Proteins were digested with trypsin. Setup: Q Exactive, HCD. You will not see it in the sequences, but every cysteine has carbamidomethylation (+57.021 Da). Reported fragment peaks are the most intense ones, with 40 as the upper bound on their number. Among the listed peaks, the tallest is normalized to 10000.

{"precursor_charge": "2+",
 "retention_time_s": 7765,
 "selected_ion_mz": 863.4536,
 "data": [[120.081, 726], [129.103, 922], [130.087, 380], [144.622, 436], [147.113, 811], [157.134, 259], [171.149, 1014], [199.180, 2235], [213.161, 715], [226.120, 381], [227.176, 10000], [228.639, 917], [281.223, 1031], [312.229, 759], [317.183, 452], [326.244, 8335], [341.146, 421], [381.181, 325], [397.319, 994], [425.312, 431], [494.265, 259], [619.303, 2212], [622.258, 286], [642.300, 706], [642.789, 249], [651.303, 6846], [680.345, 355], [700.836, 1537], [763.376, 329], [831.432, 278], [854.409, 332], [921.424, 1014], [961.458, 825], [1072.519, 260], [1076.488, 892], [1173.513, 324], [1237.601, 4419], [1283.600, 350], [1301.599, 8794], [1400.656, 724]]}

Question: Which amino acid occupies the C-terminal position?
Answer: K, that is, lysine.

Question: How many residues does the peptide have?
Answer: Residue count: 15.

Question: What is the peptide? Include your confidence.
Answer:
  LLVVPQDGSHWLSM[Oxidation]K, 0.99

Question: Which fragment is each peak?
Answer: 227.176 b2, 1301.599 y11, 326.244 b3, 651.303 y11²⁺, 1237.601 y11-CH4SO, 199.180 a2, 619.303 y11-CH4SO²⁺, 700.836 y12²⁺, 397.319 a4, 129.103 y1-H2O, 1076.488 y9, 961.458 y8, 147.113 y1, 312.229 LVV internal, 1400.656 y12, 213.161 LV internal, 642.300 y11-H2O²⁺, 317.183 y3-CH4SO, 425.312 b4, 341.146 PQD internal, 226.120 PQ internal, 130.087 y1-NH3, 680.345 y5, 381.181 y3, 622.258 PQDGSH internal, 494.265 y4, 642.789 y11-NH3²⁺

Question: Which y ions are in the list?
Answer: y1, y3, y4, y5, y8, y9, y11 and y12.

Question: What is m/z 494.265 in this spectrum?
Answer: The ion observed at m/z 494.265 is y4. It represents the last 4 residues (LSMK), charge 1+.